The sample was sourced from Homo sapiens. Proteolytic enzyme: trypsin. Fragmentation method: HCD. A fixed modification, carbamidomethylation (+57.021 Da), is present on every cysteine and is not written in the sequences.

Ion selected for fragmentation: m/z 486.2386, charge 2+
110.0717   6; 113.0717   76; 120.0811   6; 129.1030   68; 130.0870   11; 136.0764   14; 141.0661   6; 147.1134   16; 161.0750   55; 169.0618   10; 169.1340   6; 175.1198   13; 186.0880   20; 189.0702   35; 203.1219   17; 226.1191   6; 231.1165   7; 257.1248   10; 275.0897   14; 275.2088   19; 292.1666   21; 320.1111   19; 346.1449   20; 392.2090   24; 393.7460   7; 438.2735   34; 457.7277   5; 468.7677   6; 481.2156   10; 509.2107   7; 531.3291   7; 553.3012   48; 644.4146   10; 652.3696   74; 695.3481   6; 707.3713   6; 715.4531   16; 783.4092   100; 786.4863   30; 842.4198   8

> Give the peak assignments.
147.1134 [y1 +K], 275.2088 [y2 +K], 438.2735 [y3 +Y], 553.3012 [y4 +D], 652.3696 [y5 +V], 783.4092 [y6 +M], 392.2090 [y6^2+], 457.7277 [y7^2+ +M], 189.0702 [b2 +GM], 320.1111 [b3 +M], 129.1030 [y1-H2O], 130.0870 [y1-NH3], 161.0750 [a2], 203.1219 [int MV-CO], 231.1165 [int MV], 292.1666 [int YK], 346.1449 [int MVD], 509.2107 [int MVDY], 136.0764 [imm(Y)]

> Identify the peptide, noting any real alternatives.
- GMMVDYKK [0.99]

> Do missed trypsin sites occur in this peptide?
1, on the C-terminal side of K7.

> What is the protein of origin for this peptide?
CLK4-associating serine/arginine rich protein (CLASRP, Q8N2M8), residues 14 to 21.

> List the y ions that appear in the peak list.
y1, y2, y3, y4, y5, y6 and y7.